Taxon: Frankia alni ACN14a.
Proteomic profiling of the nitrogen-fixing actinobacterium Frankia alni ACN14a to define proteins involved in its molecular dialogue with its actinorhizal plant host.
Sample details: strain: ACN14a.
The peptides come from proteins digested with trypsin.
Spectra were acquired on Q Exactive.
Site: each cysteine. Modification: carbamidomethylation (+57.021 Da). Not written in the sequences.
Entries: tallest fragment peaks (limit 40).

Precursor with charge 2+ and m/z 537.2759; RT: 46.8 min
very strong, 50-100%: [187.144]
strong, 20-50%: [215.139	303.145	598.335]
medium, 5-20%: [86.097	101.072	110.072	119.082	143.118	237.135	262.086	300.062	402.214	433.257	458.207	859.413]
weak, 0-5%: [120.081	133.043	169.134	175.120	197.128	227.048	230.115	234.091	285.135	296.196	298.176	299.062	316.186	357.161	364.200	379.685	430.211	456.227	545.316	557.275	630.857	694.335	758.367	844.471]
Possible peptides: {"TLTCPVVHF": "99%"}
Mods: only the fixed ones
Calculated mass: 1072.5376 Da
Mass error: -0.3 ppm
Matched intensity: 82%
Cleavages seen: 5 of 8
Source protein: Transcription regulator AsnC/Lrp ligand binding domain-containing protein (FRAAL5817, Q0RDL9)
Organism: Frankia alni
Peak identities:
mz,ion
303.15,y2 +HF
402.21,y3 +V
598.34,y5 +PV
758.37,y6 +C
379.69,y6++
859.41,y7 +T
430.21,y7++
215.14,b2 +TL
316.19,b3 +T
285.14,y2-H2O
197.13,b2-H2O
298.18,b3-H2O
458.21,b4-H2O
187.14,a2
234.09,int TC-CO
237.14,int VH
262.09,int TC
296.20,int PVV
357.16,int CPV
433.26,int PVVH
456.23,int CPVV
86.10,imm(L/I)
110.07,imm(H)
120.08,imm(F)
133.04,imm(C(cam))